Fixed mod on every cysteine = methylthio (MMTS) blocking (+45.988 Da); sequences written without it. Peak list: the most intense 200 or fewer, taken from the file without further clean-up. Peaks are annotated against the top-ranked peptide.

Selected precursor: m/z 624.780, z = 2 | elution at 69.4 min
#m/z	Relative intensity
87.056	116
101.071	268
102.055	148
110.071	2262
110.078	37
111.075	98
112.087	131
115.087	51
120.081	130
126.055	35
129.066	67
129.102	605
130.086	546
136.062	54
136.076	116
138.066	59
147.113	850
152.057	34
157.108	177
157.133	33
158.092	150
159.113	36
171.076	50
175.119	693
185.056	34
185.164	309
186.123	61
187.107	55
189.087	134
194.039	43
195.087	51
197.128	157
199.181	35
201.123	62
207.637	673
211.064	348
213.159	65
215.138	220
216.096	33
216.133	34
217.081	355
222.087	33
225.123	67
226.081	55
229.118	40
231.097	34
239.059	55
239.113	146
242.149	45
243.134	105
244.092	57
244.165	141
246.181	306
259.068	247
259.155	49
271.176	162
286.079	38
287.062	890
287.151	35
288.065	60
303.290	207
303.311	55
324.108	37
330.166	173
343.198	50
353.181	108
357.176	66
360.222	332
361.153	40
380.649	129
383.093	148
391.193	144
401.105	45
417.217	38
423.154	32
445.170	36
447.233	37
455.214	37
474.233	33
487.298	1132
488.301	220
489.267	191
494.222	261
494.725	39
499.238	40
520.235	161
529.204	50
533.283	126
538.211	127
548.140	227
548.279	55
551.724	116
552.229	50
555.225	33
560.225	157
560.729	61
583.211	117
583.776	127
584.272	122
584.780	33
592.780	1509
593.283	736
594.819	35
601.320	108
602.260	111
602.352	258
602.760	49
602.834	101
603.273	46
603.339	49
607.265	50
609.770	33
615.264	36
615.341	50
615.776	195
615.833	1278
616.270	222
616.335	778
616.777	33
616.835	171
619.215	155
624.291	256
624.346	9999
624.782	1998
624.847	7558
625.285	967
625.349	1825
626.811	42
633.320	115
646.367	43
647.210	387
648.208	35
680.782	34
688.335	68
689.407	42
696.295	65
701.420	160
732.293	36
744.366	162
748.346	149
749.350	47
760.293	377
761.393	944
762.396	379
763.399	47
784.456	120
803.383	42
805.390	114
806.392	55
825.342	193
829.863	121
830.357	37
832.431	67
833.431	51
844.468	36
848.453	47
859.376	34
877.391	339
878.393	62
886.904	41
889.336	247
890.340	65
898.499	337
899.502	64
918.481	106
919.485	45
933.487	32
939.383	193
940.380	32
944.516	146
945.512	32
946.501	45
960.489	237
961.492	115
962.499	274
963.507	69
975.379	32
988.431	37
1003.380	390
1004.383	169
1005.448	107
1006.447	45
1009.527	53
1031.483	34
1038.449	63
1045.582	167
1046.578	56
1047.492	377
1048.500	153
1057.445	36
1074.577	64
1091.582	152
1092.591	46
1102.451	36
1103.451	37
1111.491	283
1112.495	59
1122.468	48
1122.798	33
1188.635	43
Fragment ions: 147.113 is y(1), 246.181 is y(2), 360.222 is y(3), 489.267 is y(4), 602.352 is y(5), 701.420 is y(6), 848.453 is y(7), 962.499 is y(8), 1111.491 is y(9), 287.062 is b(2), 401.105 is b(3), 548.140 is b(4), 647.210 is b(5), 324.108 is b(5)++, 760.293 is b(6), 380.649 is b(6)++, 889.336 is b(7), 445.170 is b(7)++, 1003.380 is b(8), 1102.451 is b(9), 551.724 is b(9)++, 129.102 is y(1)-H2O, 130.086 is y(1)-NH3, 343.198 is y(3)-NH3, 784.456 is y(7)-CH4SO, 898.499 is y(8)-CH4SO, 1047.492 is y(9)-CH4SO, 383.093 is b(3)-H2O, 583.211 is b(5)-CH4SO, 696.295 is b(6)-CH4SO, 825.342 is b(7)-CH4SO, 939.383 is b(8)-CH4SO, 1038.449 is b(9)-CH4SO, 259.068 is a(2), 619.215 is a(5), 732.293 is a(6), 975.379 is a(8), 592.780 is precursor-CH4SO++, 615.776 is precursor-H2O++, 616.270 is precursor-NH3++, 624.782 is precursor++, 357.176 is int. LEN, 361.153 is int. NM[Oxidation]V, 87.056 is Imm-N, 102.055 is Imm-E, 110.071 is Imm-H, 111.075 is Imm-H 13C, 288.065 is b(2) 13C, 552.229 is b(9)++ 13C, 593.283 is precursor-CH4SO++ 13C, 616.777 is precursor-NH3++ 13C, 625.285 is precursor++ 13C, 648.208 is b(5) 13C, 890.340 is b(7) 13C, 899.502 is y(8)-CH4SO 13C, 940.380 is b(8)-CH4SO 13C, 963.507 is y(8) 13C, 1004.383 is b(8) 13C, 1048.500 is y(9)-CH4SO 13C, 1103.451 is b(9) 13C, 1112.495 is y(9) 13C
Best match: HCNM[Oxidation]VLENVK
Confidence: near certain, 99%
Next best: nothing close
Molecular formula: C50H85N15O16S3
Monoisotopic mass: 1247.5461 Da
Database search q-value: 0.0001
Protein match: Small nuclear ribonucleoprotein Sm D2 (Snrpd2, P62317)
Species: Mus musculus
Likely also present: RFTQLDAQLR [z=2] - 175.119 is y(1), 487.298 is y(4), 533.283 is b(4), 646.367 is b(5), 761.393 is b(6), 832.431 is b(7), 944.516 is y(8), 960.489 is b(8), 1091.582 is y(9)

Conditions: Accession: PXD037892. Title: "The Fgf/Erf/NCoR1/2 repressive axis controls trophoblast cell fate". Species sampled: Mus musculus. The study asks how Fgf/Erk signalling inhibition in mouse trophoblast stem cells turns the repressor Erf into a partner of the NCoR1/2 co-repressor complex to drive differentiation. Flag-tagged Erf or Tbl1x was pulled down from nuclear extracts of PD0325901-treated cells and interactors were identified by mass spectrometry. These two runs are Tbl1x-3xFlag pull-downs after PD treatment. Proteins were proteolysed with trypsin. Precursor fragmentation: HCD.